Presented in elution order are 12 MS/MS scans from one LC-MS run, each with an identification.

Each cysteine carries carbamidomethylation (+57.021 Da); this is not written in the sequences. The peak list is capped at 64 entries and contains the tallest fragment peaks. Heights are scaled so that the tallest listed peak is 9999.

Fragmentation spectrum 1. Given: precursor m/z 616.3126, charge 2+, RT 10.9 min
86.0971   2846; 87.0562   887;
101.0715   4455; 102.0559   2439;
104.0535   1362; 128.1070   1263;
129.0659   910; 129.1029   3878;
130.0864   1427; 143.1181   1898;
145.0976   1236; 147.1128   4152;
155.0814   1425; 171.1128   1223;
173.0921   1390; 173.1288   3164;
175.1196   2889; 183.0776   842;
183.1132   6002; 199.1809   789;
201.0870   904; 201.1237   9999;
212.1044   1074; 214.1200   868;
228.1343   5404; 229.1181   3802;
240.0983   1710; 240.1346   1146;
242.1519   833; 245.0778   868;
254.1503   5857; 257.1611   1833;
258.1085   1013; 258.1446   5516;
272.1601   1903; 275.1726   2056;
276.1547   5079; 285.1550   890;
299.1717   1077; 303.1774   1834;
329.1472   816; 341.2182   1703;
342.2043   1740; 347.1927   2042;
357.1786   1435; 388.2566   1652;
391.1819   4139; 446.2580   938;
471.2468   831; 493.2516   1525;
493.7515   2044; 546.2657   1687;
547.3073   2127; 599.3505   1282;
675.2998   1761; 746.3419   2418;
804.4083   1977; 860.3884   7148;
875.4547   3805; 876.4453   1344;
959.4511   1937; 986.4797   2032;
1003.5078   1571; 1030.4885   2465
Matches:
  VEQAEQTVAEK, 0.99
PTMs: none
Calculated mass: 1230.6092 Da
Precursor mass error: +1.2 ppm
Bond coverage: 8 of 10
Order not shown by the fragments: V1-E2, E5-Q6
Fragment matches:
147.1128  y1+
276.1547  y2+
347.1927  y3+
446.2580  y4+
547.3073  y5+
804.4083  y7+
875.4547  y8+
1003.5078  y9+
229.1181  b2+
357.1786  b3+
129.1029  y1-H2O+
130.0864  y1-NH3+
258.1446  y2-H2O+
986.4797  y9-NH3+
493.2516  y9-H2O++
201.1237  a2+
254.1503  int. TVA-H2O
272.1601  int. TVA
329.1472  int. EQA
101.0715  imm Q
102.0559  imm E

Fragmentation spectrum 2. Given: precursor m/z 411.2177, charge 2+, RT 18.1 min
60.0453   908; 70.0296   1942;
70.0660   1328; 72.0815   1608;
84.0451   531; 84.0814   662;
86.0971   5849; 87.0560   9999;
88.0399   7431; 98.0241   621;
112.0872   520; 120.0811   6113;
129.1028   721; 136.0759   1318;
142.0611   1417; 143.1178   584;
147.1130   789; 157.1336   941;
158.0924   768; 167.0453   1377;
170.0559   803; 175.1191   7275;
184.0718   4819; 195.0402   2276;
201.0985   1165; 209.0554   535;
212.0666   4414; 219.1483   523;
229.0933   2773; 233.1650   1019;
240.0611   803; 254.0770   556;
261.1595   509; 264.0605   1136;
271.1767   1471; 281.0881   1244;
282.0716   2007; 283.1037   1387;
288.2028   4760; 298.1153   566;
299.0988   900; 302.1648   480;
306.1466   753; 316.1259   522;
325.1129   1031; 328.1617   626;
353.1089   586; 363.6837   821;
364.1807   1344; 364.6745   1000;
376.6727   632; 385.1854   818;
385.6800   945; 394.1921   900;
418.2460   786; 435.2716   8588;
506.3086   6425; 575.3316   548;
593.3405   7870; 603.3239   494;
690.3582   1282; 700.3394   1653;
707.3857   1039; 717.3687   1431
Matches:
  NNSAFLR, 0.99
PTMs: none
Calculated mass: 820.4192 Da
Precursor mass error: +2.1 ppm
Bond coverage: 6 of 6
Order not shown by the fragments: none
Fragment matches:
175.1191  y1+
288.2028  y2+
435.2716  y3+
506.3086  y4+
593.3405  y5+
707.3857  y6+
229.0933  b2+
316.1259  b3+
158.0924  y1-NH3+
271.1767  y2-NH3+
418.2460  y3-NH3+
575.3316  y5-H2O+
690.3582  y6-NH3+
212.0666  b2-NH3+
298.1153  b3-H2O+
299.0988  b3-NH3+
87.0560  a1+
201.0985  a2+
233.1650  int. FL-CO
261.1595  int. FL
306.1466  int. SAF
60.0453  imm S
86.0971  imm L/I
112.0872  imm R-NH3
120.0811  imm F

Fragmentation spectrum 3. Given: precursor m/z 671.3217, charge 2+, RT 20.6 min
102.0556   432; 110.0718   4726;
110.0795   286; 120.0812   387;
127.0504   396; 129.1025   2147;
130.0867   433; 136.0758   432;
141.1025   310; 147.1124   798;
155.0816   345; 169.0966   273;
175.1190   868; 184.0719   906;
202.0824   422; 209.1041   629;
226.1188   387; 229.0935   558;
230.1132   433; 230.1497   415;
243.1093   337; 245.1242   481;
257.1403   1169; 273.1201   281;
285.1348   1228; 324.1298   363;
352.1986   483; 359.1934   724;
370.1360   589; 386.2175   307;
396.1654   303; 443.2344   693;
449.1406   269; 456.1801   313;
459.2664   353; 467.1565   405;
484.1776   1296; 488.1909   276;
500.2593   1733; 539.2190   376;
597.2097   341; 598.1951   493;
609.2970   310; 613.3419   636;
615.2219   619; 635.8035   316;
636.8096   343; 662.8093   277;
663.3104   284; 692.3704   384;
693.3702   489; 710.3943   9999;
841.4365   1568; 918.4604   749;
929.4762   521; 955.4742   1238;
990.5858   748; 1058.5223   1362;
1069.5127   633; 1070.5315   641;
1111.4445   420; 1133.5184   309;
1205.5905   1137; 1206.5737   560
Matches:
  GSGANNMPLGGPNR, 0.99
PTMs: none
Calculated mass: 1340.6255 Da
Precursor mass error: +2.5 ppm
Bond coverage: 10 of 13
Order not shown by the fragments: G1-G3, P12-N13
Fragment matches:
175.1190  y1+
386.2175  y3+
443.2344  y4+
500.2593  y5+
613.3419  y6+
710.3943  y7+
841.4365  y8+
955.4742  y9+
1069.5127  y10+
202.0824  b3+
273.1201  b4+
693.3702  y7-NH3+
127.0504  b2-H2O+
184.0719  b3-H2O+
370.1360  b5-NH3+
484.1776  b6-NH3+
615.2219  b7-NH3+
245.1242  a4+
662.8093  precursor-NH3++
155.0816  int. GP
229.0935  int. NN
243.1093  int. GAN
663.3104  precursor-NH3++ isotope

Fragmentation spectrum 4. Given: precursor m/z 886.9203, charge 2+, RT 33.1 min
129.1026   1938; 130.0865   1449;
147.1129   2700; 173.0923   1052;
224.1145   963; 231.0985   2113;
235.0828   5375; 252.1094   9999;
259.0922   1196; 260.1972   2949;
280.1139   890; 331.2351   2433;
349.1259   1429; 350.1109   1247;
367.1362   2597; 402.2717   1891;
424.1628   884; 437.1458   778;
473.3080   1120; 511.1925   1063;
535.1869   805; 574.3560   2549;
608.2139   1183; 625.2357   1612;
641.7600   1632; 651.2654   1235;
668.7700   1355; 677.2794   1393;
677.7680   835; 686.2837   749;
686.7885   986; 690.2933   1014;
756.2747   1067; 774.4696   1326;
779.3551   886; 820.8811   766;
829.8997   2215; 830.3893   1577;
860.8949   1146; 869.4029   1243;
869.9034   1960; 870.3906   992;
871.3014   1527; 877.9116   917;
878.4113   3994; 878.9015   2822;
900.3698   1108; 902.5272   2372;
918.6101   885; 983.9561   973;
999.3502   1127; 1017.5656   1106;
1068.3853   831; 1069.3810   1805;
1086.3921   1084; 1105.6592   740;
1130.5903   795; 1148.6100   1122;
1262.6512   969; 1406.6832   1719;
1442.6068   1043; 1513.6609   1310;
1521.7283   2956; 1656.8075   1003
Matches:
  NHDGSNMDGASITAAALK, 0.99
PTMs: none
Calculated mass: 1771.8159 Da
Precursor mass error: +5.7 ppm
Bond coverage: 16 of 17
Order not shown by the fragments: G9-A10
Fragment matches:
147.1129  y1+
260.1972  y2+
331.2351  y3+
402.2717  y4+
473.3080  y5+
574.3560  y6+
774.4696  y8+
902.5272  y10+
1017.5656  y11+
1148.6100  y12+
1262.6512  y13+
1406.6832  y15+
1521.7283  y16+
829.8997  y17++
252.1094  b2+
367.1362  b3+
424.1628  b4+
511.1925  b5+
625.2357  b6+
756.2747  b7+
871.3014  b8+
999.3502  b10+
1086.3921  b11+
686.2837  b14++
1442.6068  b15+
1513.6609  b16+
129.1026  y1-H2O+
130.0865  y1-NH3+
1130.5903  y12-H2O+
820.8811  y17-H2O++
235.0828  b2-NH3+
349.1259  b3-H2O+
350.1109  b3-NH3+
608.2139  b6-NH3+
1068.3853  b11-H2O+
1069.3810  b11-NH3+
535.1869  b11-NH3++
641.7600  b13-H2O++
677.2794  b14-H2O++
677.7680  b14-NH3++
224.1145  a2+
877.9116  precursor-H2O++
878.4113  precursor-NH3++
173.0923  int. TA
686.7885  b14++ isotope

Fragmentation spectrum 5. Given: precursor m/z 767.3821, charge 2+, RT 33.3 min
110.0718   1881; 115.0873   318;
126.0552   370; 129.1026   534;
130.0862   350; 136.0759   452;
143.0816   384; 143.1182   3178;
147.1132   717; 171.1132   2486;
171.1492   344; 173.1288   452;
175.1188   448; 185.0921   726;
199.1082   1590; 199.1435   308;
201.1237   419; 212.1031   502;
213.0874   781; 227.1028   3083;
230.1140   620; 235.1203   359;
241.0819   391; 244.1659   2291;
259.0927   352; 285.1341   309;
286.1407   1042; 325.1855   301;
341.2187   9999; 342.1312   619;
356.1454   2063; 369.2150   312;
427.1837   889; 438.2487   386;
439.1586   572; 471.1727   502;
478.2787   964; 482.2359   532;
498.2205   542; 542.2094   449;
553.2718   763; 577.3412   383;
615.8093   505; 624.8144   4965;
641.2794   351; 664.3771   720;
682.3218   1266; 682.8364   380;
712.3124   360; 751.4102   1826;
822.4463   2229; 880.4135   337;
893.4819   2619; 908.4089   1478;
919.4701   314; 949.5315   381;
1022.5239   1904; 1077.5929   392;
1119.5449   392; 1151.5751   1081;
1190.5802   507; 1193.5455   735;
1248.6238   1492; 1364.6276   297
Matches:
  GLDPEEAASSVHPPK, 0.99
PTMs: none
Calculated mass: 1532.7471 Da
Precursor mass error: +1.7 ppm
Bond coverage: 13 of 14
Order not shown by the fragments: G1-L2
Fragment matches:
147.1132  y1+
244.1659  y2+
341.2187  y3+
478.2787  y4+
577.3412  y5+
664.3771  y6+
751.4102  y7+
822.4463  y8+
893.4819  y9+
1022.5239  y10+
1151.5751  y11+
1248.6238  y12+
624.8144  y12++
682.3218  y13++
171.1132  b2+
286.1407  b3+
641.2794  b6+
712.3124  b7+
1193.5455  b12+
129.1026  y1-H2O+
130.0862  y1-NH3+
615.8093  y12-H2O++
143.1182  a2+
115.0873  int. AA-CO
143.0816  int. AA
185.0921  int. DP-CO
199.1082  int. PE-CO
212.1031  int. AAS-H2O
213.0874  int. DP
227.1028  int. PE
230.1140  int. AAS
235.1203  int. HP
241.0819  int. EE-H2O
259.0927  int. EE
342.1312  int. DPE
356.1454  int. PEE
427.1837  int. PEEA
471.1727  int. DPEE
498.2205  int. PEEAA
110.0718  imm H

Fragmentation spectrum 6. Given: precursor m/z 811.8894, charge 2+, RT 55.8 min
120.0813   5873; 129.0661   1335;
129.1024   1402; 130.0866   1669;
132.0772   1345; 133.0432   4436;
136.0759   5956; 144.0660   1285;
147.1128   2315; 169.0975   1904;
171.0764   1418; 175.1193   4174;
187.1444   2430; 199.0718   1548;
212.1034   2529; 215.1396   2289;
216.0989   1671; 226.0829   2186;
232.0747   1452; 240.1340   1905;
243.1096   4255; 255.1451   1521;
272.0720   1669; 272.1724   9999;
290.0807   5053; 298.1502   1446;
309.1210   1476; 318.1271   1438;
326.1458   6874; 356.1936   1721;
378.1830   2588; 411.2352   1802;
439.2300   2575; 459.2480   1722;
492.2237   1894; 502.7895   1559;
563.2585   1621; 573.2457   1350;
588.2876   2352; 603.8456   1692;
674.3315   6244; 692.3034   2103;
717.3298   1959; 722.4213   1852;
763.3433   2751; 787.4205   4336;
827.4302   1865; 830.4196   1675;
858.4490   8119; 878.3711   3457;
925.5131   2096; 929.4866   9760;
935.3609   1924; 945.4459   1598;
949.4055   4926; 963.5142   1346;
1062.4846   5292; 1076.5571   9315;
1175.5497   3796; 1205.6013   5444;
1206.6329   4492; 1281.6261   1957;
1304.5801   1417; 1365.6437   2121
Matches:
  VSACEFAAICLEPR, 0.99
PTMs: only the fixed ones
Calculated mass: 1621.7592 Da
Precursor mass error: +3.1 ppm
Bond coverage: 9 of 13
Order not shown by the fragments: V1-A3, C10-E12
Fragment matches:
175.1193  y1+
272.1724  y2+
674.3315  y5+
787.4205  y6+
858.4490  y7+
929.4866  y8+
1076.5571  y9+
1205.6013  y10+
1365.6437  y11+
255.1451  y2-NH3+
169.0975  b2-H2O+
240.1340  b3-H2O+
120.0813  imm F
133.0432  imm C(cam)

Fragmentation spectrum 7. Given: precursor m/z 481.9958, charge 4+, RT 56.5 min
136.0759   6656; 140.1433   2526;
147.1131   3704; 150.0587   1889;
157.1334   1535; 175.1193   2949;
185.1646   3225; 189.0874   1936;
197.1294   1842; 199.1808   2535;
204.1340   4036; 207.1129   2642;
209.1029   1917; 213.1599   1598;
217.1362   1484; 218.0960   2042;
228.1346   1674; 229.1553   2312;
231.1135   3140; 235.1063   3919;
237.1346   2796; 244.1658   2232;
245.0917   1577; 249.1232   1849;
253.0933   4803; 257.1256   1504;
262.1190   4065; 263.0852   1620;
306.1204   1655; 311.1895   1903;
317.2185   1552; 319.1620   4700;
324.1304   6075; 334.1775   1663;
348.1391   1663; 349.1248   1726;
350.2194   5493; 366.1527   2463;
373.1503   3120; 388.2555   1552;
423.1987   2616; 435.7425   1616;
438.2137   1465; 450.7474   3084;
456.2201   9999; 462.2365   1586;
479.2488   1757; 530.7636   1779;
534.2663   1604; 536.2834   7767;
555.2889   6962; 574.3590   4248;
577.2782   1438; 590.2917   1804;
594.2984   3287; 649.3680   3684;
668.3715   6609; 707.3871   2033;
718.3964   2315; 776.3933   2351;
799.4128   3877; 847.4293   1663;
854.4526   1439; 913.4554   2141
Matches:
  LVHADLSEFNMLVHDGK, 0.99
PTMs: none
Calculated mass: 1923.9513 Da
Precursor mass error: +1.5 ppm
Bond coverage: 13 of 16
Order not shown by the fragments: L1-V2, A4-D5, S7-E8
Fragment matches:
147.1131  y1+
204.1340  y2+
319.1620  y3+
456.2201  y4+
555.2889  y5+
668.3715  y6+
799.4128  y7+
913.4554  y8+
530.7636  y9++
213.1599  b2+
350.2194  b3+
536.2834  b5+
649.3680  b6+
438.2137  y4-H2O+
847.4293  b8-H2O+
185.1646  a2+
324.1304  int. HAD
423.1987  int. VHAD

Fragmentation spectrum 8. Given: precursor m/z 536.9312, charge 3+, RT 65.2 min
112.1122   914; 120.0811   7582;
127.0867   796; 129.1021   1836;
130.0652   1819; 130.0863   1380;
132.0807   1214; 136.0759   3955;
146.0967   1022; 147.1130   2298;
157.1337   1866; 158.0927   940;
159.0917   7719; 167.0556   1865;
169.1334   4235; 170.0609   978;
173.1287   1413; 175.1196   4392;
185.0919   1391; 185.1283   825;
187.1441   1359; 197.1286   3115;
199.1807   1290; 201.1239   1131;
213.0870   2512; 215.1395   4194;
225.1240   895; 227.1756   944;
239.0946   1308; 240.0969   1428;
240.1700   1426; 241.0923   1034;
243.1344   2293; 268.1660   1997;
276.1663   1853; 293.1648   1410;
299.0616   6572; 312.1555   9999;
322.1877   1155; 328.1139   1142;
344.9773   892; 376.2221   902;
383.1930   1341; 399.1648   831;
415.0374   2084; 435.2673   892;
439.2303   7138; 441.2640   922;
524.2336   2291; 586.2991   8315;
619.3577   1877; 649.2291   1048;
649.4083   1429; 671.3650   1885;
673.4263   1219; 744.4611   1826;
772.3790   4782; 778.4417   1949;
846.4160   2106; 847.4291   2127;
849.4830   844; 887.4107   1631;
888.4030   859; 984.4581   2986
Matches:
  ELAPVDPDWFYTR, 0.99
PTMs: none
Calculated mass: 1607.7620 Da
Precursor mass error: +6.1 ppm
Bond coverage: 8 of 12
Order not shown by the fragments: E1-L2, A3-D6
Fragment matches:
175.1196  y1+
276.1663  y2+
439.2303  y3+
586.2991  y4+
772.3790  y5+
887.4107  y6+
984.4581  y7+
243.1344  b2+
158.0927  y1-NH3+
225.1240  b2-H2O+
215.1395  a2+
268.1660  int. APV
312.1555  int. PVD
328.1139  int. DPD
383.1930  int. APVD
399.1648  int. PDW
524.2336  int. PVDPD
120.0811  imm F
136.0759  imm Y
159.0917  imm W

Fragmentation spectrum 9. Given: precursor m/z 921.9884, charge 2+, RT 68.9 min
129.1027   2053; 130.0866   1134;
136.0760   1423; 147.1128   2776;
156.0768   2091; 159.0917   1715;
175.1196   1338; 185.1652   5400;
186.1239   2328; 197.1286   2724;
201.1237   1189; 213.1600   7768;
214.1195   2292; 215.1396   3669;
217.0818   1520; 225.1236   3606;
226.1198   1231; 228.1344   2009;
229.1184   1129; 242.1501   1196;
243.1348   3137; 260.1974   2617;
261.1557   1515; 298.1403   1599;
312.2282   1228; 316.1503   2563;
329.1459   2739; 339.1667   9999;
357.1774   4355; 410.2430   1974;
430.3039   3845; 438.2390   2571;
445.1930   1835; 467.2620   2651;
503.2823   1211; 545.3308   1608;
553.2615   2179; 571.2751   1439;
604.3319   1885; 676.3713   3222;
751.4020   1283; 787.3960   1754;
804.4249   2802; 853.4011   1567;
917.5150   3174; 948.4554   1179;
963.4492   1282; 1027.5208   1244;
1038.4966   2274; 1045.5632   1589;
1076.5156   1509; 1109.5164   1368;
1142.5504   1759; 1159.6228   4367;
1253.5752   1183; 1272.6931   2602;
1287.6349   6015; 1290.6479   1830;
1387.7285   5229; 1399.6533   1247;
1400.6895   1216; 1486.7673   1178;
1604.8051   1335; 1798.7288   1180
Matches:
  ELNVDLNQLQMDGILK, 0.99
PTMs: none
Calculated mass: 1841.9557 Da
Precursor mass error: +3.6 ppm
Bond coverage: 12 of 15
Order not shown by the fragments: E1-L2, N7-Q8, G13-I14
Fragment matches:
147.1128  y1+
260.1974  y2+
430.3039  y4+
545.3308  y5+
676.3713  y6+
804.4249  y7+
917.5150  y8+
1159.6228  y10+
1272.6931  y11+
1387.7285  y12+
243.1348  b2+
357.1774  b3+
571.2751  b5+
129.1027  y1-H2O+
130.0866  y1-NH3+
787.3960  y7-NH3+
225.1236  b2-H2O+
339.1667  b3-H2O+
438.2390  b4-H2O+
553.2615  b5-H2O+
215.1396  a2+
186.1239  int. NV-CO
201.1237  int. DL-CO
214.1195  int. NV
228.1344  int. LN
229.1184  int. DL
242.1501  int. QL
329.1459  int. NVD

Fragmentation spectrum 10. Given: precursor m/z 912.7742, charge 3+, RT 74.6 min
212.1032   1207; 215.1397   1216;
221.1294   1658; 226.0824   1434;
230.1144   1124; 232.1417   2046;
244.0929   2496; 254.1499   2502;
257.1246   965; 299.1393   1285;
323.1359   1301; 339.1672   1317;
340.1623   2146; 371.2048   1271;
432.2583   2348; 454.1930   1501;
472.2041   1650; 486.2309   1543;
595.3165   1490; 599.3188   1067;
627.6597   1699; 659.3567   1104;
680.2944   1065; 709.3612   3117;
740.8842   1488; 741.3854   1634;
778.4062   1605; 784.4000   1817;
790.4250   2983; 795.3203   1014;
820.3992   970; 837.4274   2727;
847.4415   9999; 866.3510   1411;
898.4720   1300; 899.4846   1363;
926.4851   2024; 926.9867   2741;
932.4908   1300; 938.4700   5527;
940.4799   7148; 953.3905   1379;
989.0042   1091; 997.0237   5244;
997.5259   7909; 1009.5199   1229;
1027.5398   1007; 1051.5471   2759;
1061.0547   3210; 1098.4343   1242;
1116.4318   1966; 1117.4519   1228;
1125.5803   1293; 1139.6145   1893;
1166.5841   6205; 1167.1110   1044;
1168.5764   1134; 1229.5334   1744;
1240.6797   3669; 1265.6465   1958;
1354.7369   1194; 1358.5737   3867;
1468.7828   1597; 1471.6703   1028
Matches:
  YYMEHAASYLELVDLTQNYSIGR, 0.99
PTMs: none
Calculated mass: 2735.2901 Da
Precursor mass error: +3.9 ppm
Bond coverage: 15 of 22
Order not shown by the fragments: Y1-A6, S20-I21, G22-R23
Fragment matches:
232.1417  y2+
432.2583  y4+
595.3165  y5+
709.3612  y6+
837.4274  y7+
938.4700  y8+
1051.5471  y9+
1166.5841  y10+
1265.6465  y11+
795.3203  b6+
866.3510  b7+
953.3905  b8+
1116.4318  b9+
1229.5334  b10+
1358.5737  b11+
1471.6703  b12+
820.3992  y7-NH3+
926.9867  y16-H2O++
1098.4343  b9-H2O+
299.1393  a2+
212.1032  int. AAS-H2O
230.1144  int. AAS

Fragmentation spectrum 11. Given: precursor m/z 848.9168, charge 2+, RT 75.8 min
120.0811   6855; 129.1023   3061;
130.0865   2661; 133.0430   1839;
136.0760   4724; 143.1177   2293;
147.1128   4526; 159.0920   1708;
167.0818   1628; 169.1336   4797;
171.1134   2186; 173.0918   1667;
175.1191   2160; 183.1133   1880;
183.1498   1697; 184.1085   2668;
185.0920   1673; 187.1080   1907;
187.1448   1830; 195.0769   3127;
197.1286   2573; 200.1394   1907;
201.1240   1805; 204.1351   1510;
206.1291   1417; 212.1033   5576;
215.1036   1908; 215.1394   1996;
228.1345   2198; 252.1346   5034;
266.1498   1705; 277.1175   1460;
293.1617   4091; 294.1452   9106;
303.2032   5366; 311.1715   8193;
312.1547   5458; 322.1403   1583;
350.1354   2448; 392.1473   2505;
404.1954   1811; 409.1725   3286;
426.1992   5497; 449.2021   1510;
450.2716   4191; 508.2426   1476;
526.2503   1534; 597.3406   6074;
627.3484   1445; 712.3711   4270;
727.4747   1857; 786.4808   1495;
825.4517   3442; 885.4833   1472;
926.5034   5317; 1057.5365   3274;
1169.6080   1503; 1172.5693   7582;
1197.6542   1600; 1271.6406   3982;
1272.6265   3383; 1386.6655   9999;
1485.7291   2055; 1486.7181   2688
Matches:
  NPVDVDMTIDFFGVK, 0.99
PTMs: none
Calculated mass: 1695.8178 Da
Precursor mass error: +0.7 ppm
Bond coverage: 12 of 14
Order not shown by the fragments: N1-P2, G13-V14
Fragment matches:
147.1128  y1+
303.2032  y3+
450.2716  y4+
597.3406  y5+
712.3711  y6+
825.4517  y7+
926.5034  y8+
1057.5365  y9+
1172.5693  y10+
1271.6406  y11+
1386.6655  y12+
1485.7291  y13+
212.1033  b2+
311.1715  b3+
426.1992  b4+
129.1023  y1-H2O+
130.0865  y1-NH3+
195.0769  b2-NH3+
293.1617  b3-H2O+
294.1452  b3-NH3+
409.1725  b4-NH3+
508.2426  b5-NH3+
184.1085  a2+
169.1336  int. PV-CO
187.1080  int. VD-CO
187.1448  int. TI-CO
197.1286  int. PV
215.1036  int. VD
215.1394  int. TI
312.1547  int. PVD
526.2503  int. PVDVD
120.0811  imm F

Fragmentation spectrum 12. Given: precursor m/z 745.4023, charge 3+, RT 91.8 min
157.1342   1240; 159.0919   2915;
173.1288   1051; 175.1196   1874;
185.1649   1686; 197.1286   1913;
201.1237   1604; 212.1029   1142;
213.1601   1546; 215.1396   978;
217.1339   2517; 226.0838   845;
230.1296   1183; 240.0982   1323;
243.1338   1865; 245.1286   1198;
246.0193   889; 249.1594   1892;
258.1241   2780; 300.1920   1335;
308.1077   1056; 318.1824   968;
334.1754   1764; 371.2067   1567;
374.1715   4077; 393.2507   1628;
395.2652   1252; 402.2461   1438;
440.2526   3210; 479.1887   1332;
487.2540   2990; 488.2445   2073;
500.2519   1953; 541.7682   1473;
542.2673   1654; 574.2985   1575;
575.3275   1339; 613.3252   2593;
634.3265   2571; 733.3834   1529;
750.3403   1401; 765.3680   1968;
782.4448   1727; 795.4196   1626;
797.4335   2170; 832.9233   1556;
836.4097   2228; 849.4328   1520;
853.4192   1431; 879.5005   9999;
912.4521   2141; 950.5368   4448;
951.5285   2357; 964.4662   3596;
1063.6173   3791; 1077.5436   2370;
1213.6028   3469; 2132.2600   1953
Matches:
  WALELGNSAGTALAPFELFVK, 0.90
PTMs: none
Calculated mass: 2233.1783 Da
Precursor mass error: +3.0 ppm
Bond coverage: 8 of 20
Order not shown by the fragments: W1-A2, L5-A12, F16-L18, F19-K21
Fragment matches:
393.2507  y3+
197.1286  y3++
782.4448  y6+
879.5005  y7+
440.2526  y7++
950.5368  y8+
1063.6173  y9+
258.1241  b2+
371.2067  b3+
500.2519  b4+
853.4192  b8-H2O+
230.1296  a2+
374.1715  int. PFE
487.2540  int. PFEL
634.3265  int. PFELF
159.0919  imm W
Likely interfering peptide: VLSLIQAWADAFR [z=2] - y1+ 175.1196, b2+ 213.1601, b3+ 300.1920, y6+ 765.3680, y7+ 836.4097, y8+ 964.4662, y9+ 1077.5436

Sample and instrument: Enzyme used for proteolysis: trypsin. The method of fragmentation was HCD.